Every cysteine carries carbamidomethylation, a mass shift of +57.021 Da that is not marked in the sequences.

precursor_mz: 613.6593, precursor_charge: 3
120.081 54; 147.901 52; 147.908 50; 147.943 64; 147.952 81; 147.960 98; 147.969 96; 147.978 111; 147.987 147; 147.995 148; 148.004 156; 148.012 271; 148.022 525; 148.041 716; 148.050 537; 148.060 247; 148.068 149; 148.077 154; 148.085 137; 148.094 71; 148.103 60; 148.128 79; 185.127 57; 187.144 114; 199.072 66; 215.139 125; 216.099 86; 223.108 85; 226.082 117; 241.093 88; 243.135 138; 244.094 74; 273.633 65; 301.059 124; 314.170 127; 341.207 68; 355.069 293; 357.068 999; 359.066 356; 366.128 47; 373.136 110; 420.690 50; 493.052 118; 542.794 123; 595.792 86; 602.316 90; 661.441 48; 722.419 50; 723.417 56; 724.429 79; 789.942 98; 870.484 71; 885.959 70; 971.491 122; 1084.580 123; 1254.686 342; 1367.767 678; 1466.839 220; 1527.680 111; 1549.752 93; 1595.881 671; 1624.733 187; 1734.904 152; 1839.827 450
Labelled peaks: 341.207 (y2 +WK(+8)); 971.491 (y8); 1084.580 (y9 +L); 542.794 (y9^2+); 1254.686 (y11 +AV); 1367.767 (y12 +L); 1466.839 (y13 +V); 1595.881 (y14 +E); 244.094 (b2 +NE); 373.136 (b3 +E); 226.082 (b2-H2O); 216.099 (a2)
Assignment: NEEVLAVLGHELGHWK(+8) - 0.70
Measured neutral mass: 1837.956 Da

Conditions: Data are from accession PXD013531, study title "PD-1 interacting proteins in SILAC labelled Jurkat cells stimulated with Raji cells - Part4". Species of origin: Homo sapiens. The study identifies proteins that interact with PD-1 in Jurkat T cells expressing Twin-Strep-tagged PD-1 after contact with SILAC heavy-labelled Raji B cells, expressing or lacking PD-L1, that present the superantigen SEE. Cells were analysed before stimulation and after 2 min of stimulation, in three independent replicates. Experimental condition: strain: Jurkat T cells with heavy-labelled Raji B cells; material: PD-1-OST affinity-purified complexes from cell lysate; extract: Strep-Tactin affinity purification. The proteins had been digested by trypsin. Measurements were performed with Orbitrap Fusion Lumos as the instrument. Where isotope peaks gave a fragment's charge, it was converted to its singly charged m/z.